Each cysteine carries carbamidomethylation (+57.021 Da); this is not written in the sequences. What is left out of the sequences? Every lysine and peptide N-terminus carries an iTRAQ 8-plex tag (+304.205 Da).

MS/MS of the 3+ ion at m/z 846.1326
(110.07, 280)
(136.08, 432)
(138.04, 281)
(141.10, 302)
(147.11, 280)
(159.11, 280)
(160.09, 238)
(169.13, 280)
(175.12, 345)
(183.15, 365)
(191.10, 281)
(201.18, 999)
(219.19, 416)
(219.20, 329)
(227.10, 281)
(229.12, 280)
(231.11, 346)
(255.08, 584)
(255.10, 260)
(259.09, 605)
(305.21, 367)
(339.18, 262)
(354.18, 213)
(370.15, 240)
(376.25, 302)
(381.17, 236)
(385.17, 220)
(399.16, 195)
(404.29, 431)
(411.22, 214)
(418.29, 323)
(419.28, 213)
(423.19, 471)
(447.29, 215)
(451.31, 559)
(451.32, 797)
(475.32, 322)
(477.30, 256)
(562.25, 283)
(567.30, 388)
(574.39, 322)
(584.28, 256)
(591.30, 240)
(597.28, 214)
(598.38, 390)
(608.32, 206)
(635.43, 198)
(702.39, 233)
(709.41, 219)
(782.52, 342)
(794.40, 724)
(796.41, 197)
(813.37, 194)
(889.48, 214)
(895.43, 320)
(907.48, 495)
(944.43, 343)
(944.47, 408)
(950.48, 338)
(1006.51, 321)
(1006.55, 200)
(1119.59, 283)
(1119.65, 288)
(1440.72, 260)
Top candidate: TAMADLVLANLEAHFLAK
Conf.: 55%
Measured neutral mass: 2535.376 Da
What each peak is: 110.07: imm H, 305.21: cleaved tag, 451.32: y1, 477.30: b2, 635.43: y3, 709.41: y10²⁺, 782.52: y4, 794.40: b5, 889.48: b6-H2O, 907.48: b6, 1006.55: b7, 1119.65: b8

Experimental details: The sample is from Arachis hypogaea. Experimental condition: run type: fraction series; material: shell; extract: high-pH reversed-phase peptide fraction; itraq channels: mixed treatment conditions. Protease for the digest: trypsin. Run on TripleTOF 5600.